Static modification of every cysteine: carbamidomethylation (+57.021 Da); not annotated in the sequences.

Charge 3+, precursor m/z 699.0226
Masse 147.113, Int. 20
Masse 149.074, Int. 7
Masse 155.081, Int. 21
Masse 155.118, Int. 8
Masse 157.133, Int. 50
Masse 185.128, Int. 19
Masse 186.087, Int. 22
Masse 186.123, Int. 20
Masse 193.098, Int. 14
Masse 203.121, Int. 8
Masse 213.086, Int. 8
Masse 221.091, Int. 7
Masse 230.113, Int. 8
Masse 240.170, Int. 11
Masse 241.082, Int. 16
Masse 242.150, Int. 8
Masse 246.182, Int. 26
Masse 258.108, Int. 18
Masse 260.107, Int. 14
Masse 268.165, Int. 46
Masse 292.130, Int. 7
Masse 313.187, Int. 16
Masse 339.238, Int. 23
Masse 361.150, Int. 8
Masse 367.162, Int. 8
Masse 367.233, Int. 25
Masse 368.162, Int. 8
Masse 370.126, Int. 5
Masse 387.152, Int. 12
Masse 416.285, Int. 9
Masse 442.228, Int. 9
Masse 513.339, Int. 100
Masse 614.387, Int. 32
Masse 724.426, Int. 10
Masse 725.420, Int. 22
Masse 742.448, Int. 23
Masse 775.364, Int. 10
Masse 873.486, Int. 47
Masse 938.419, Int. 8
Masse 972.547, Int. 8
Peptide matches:
1) ALQEEFGYANVMQTPGLVK - 99%
PTMs: none
Elemental formula: C94H147N23O29S
Monoisotopic mass: 2094.0456 Da
Mass error: +0.2 ppm
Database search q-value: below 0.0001
Measured neutral mass: 2094.046 Da
Order not shown by the fragments: A1-L2, E5-G7, A9-N10, G16-L17
Fragment matches: 147.113 [y1+], 155.081 [internal PG], 157.133 [a2+], 185.128 [b2+], 186.087 [internal AN], 193.098 [internal GY-CO], 221.091 [internal GY], 230.113 [internal QT], 242.150 [internal LQ], 246.182 [y2+], 258.108 [internal QE], 260.107 [internal MQ], 268.165 [internal PGL], 292.130 [internal GYA], 313.187 [b3+], 367.233 [internal PGLV], 368.162 [internal FGY], 387.152 [internal QEE], 416.285 [y4+], 442.228 [b4+], 513.339 [y5+], 614.387 [y6+], 724.426 [y7-H2O+], 725.420 [y7-NH3+], 742.448 [y7+], 775.364 [b7+], 873.486 [y8+], 938.419 [b8+], 972.547 [y9+]

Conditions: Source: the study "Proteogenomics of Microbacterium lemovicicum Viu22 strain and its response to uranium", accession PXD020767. The sample derives from Microbacterium sp. LEw-1055. Sample conditions: strain: Viu22. Protein digestion was performed with trypsin. Spectra were acquired on Q Exactive HF.